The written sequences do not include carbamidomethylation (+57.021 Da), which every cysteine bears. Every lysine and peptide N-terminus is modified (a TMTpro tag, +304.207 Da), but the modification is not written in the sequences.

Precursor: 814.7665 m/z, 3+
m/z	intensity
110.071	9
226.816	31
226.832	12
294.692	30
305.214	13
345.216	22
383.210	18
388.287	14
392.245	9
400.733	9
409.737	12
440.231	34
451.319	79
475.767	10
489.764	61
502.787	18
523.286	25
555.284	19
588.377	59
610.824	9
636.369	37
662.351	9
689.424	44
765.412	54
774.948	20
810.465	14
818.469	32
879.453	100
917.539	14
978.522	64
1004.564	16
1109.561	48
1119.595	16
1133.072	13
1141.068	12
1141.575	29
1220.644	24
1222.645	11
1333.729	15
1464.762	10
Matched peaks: imm(H) 110.071, y2++ 294.692, whole tag 305.214, y3++ 345.216, b1+ 392.245, y4-H2O++ 400.733, y4++ 409.737, y1+ 451.319, y6++ 502.787, b2+ 523.286, y2+ 588.377, y8++ 610.824, b3+ 636.369, y3+ 689.424, b4+ 765.412, y4+ 818.469, b5+ 879.453, y5+ 917.539, b6+ 978.522, y6+ 1004.564, b7+ 1109.561, y7+ 1119.595, y8+ 1220.644, b8+ 1222.645, y9+ 1333.729, y10+ 1464.762
Peptide: SMLENVMLTDSVETHK
Match confidence: high, 99%
Chemical formula: C92[13C]14H178N22[15N]4O34S2; Calculated mass: 2441.2791 Da; Matched intensity: 73%; Bond coverage: 15 of 15; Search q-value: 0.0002; Order not fixed by the main ion series: none

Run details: The peptides result from digestion with trypsin. Which instrument? Orbitrap Fusion Lumos.